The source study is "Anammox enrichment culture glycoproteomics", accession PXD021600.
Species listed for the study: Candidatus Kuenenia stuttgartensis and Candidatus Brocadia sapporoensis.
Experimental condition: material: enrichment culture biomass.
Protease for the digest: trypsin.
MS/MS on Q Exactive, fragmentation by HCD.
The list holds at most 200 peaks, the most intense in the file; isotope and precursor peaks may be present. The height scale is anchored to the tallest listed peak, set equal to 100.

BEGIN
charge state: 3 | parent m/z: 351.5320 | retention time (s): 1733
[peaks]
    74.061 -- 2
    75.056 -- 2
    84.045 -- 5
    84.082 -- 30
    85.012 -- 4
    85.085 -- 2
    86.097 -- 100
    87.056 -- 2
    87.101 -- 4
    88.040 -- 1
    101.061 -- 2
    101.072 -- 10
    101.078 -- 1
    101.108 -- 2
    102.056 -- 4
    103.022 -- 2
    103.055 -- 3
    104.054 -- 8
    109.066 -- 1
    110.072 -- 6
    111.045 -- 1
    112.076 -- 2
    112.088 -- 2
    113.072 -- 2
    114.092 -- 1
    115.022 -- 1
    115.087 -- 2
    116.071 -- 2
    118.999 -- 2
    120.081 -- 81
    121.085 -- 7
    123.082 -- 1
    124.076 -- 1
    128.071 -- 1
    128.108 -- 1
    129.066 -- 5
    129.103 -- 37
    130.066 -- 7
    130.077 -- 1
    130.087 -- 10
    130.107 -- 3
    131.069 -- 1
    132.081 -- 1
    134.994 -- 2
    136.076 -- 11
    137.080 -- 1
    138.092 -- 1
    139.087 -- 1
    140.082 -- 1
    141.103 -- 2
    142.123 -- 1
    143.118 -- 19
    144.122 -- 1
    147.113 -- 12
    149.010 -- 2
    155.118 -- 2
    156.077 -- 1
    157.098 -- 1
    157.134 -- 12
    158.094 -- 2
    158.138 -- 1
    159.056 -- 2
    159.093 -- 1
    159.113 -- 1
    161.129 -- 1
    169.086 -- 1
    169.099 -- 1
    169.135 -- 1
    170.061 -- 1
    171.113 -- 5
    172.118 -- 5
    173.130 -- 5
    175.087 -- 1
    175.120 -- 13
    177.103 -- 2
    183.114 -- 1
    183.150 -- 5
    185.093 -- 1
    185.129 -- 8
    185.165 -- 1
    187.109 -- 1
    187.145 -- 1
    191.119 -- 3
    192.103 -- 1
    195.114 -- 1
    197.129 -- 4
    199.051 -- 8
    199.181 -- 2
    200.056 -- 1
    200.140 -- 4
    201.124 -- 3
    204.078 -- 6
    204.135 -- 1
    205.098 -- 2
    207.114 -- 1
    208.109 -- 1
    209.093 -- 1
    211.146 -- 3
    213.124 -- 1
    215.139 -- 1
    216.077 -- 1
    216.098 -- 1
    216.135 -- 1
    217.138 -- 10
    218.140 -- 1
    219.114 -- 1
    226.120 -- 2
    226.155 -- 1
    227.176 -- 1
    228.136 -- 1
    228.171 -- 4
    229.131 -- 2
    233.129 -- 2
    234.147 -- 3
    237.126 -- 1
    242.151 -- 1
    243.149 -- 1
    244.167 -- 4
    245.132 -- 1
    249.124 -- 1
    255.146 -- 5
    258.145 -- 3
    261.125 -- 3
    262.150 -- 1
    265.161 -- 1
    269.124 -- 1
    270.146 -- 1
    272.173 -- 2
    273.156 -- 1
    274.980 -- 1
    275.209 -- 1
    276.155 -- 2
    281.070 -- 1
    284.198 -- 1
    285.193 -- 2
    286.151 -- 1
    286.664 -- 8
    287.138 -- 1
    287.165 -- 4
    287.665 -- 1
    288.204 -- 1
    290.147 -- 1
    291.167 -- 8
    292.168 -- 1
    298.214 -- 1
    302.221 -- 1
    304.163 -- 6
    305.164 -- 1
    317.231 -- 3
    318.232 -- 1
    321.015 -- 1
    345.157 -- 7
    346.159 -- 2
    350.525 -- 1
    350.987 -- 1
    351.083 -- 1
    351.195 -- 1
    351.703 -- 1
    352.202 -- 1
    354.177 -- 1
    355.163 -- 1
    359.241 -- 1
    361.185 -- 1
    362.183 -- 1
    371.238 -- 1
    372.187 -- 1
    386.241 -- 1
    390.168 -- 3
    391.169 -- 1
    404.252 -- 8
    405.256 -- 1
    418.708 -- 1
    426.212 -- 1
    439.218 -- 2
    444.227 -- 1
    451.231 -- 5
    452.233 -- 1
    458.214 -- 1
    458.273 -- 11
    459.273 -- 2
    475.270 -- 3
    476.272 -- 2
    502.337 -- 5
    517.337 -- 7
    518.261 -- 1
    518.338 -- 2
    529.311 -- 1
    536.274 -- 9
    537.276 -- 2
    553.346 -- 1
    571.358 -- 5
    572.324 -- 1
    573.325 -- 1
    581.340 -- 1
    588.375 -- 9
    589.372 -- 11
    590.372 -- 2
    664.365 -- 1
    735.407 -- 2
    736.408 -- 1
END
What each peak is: {"147.113": "y1 +K", "74.061": "y1++", "276.155": "y2 +E", "439.218": "y3 +Y", "536.274": "y4 +P", "664.365": "y5 +K", "735.407": "y6 +A", "205.098": "b2 +FG", "129.103": "y1-H2O", "130.087": "y1-NH3", "258.145": "y2-H2O", "518.261": "y4-H2O", "177.103": "a2", "242.151": "int GIA", "390.168": "int PYE", "84.045": "imm(E-H2O)", "84.082": "imm(K-NH3)", "86.097": "imm(L/I)", "101.108": "imm(K)", "102.056": "imm(E)", "120.081": "imm(F)", "136.076": "imm(Y)", "85.085": "imm(K-NH3) M+1", "87.101": "imm(L/I) M+1", "121.085": "imm(F) M+1", "137.080": "imm(Y) M+1", "391.169": "int PYE M+1", "537.276": "y4 M+1", "736.408": "y6 M+1"}
Sequence: FGIAKPYEK
How sure: near certain, 98%
Mods: none
Molecular formula: C51H77N11O13
Intensity explained: 45%
Cleavages seen: 7 of 8
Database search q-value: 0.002
Protein's organism: Kuenenia stuttgartiensis
Order not shown by the fragments: F1-G2